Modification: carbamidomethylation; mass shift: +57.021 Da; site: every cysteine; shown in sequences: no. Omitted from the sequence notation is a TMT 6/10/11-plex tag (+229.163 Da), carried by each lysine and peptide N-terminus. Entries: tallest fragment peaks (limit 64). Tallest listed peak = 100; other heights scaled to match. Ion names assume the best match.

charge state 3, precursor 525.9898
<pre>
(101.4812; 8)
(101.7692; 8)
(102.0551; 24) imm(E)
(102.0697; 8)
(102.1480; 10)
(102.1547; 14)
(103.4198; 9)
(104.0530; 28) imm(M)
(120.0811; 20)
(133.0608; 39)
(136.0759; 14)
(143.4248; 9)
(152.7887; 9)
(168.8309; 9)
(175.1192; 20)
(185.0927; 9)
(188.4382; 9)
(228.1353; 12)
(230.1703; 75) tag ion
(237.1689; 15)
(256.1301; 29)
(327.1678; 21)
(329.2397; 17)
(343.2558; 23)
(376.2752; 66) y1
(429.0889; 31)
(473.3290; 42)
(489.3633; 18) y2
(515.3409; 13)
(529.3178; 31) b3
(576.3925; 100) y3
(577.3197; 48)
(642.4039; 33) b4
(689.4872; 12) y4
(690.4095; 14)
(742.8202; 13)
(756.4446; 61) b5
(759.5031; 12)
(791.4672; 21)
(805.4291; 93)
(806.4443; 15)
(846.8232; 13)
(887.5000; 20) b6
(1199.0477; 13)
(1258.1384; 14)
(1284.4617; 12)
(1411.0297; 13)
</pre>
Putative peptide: AVELNMISLK (near certain)
Mods: only the fixed ones
Monoisotopic mass: 1574.9471 Da
Precursor error: +0.3 ppm
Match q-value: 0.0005
Residues whose order the peaks leave open: A1-E3

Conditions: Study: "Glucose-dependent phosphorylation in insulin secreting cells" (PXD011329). Derived from Rattus norvegicus. Conditions of this sample: strain: INS-1E; material: cell lysate; medium: Krebs-Ringer bicarbonate HEPES buffer; multiplexed conditions: high glucose 16.7 mM and low glucose 2.5 mM at 5, 30 and 60 min. Digestion was done with trypsin. Spectrometer: LTQ Orbitrap Elite.